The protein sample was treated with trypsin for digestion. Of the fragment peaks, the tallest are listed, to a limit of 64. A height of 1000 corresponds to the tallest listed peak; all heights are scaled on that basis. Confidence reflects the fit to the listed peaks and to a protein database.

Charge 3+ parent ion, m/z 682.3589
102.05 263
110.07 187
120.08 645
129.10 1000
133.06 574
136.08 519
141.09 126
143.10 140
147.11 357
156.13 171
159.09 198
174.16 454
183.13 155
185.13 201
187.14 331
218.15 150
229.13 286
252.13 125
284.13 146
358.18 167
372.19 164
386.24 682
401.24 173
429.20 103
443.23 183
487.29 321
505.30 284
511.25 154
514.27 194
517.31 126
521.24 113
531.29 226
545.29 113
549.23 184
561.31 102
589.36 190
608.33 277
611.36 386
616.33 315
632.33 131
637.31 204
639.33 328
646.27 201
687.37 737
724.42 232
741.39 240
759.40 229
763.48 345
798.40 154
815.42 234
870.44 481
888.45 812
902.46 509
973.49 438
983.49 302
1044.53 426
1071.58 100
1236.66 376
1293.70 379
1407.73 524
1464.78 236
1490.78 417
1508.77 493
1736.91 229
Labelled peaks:
ion	m/z
y2 +AK	218.15
y4 +PA	386.24
y5 +T	487.29
y6 +E	616.33
y7 +A	687.37
y8 +Q	815.42
y9 +S	902.46
y10 +A	973.49
y11 +A	1044.53
b5	531.29
b7 +LD	759.40
b8 +E	888.45
y8-NH3	798.40
b3-NH3	372.19
b4-NH3	443.23
b5-NH3	514.27
b7-H2O	741.39
b8-H2O	870.44
imm(E)	102.05
imm(F)	120.08
Potential peptides:
#1 QIFAALDEIAASQAETPAAK	0.99
Mods: none
Calculated monoisotopic mass: 2044.0477 Da
Precursor mass error: +3.5 ppm
Cleavages seen: 12 of 19
Residues the ladder does not order: Q1-A5, L6-D7, P17-A18, A19-K20